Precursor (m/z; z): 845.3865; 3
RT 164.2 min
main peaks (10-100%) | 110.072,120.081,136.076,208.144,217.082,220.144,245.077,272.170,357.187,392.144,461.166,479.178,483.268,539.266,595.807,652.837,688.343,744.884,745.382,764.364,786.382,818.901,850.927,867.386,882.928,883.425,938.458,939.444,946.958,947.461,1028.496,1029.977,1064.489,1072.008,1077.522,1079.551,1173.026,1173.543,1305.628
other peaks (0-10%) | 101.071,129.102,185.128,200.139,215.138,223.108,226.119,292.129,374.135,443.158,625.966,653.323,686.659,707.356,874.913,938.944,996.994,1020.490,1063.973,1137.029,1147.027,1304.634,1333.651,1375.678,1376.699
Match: DEFSYQEM[+15.9949]IANLPLC[+57.0215]SHPNPR - 99%
Chemical formula: C109H164N30O36S2 | Bonds covered: 14 of 20 | Source protein: Spermidine synthase (SRM, P19623) | Organism: Homo sapiens | Measured neutral mass: 2533.138 Da | Residues the ladder does not order: D1-E2, E7-M8, P13-L14, S16-H17, P18-N19, P20-R21
Peak annotations: 101.071: immonium Q; 110.072: immonium H; 120.081: immonium F; 136.076: immonium Y; 185.128: IA internal; 217.082: a2; 245.077: b2; 272.170: y2; 292.129: YQ internal; 374.135: b3-H2O; 392.144: b3; 461.166: b4-H2O; 479.178: b4; 483.268: y4; 539.266: y9^2; 595.807: y10^2; 652.837: y11^2; 688.343: y12^2; 707.356: y6; 744.884: y13^2; 745.382: y13^2 iso1; 850.927: y15-CH4SO^2; 867.386: y7; 882.928: y15^2; 883.425: y15^2 iso1; 938.458: y16-NH3^2; 946.958: y16^2; 947.461: y16^2 iso1; 1028.496: y17^2; 1072.008: y18^2; 1077.522: y9; 1137.029: y19-NH3^2; 1304.634: y11; 1375.678: y12

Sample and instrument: The analysed material came from Homo sapiens. The sample: material: FFPE prostate tissue; method: super-SILAC spike-in, SAX fractionation, Q Exactive. Protease: trypsin. The peptide ions were fragmented by HCD.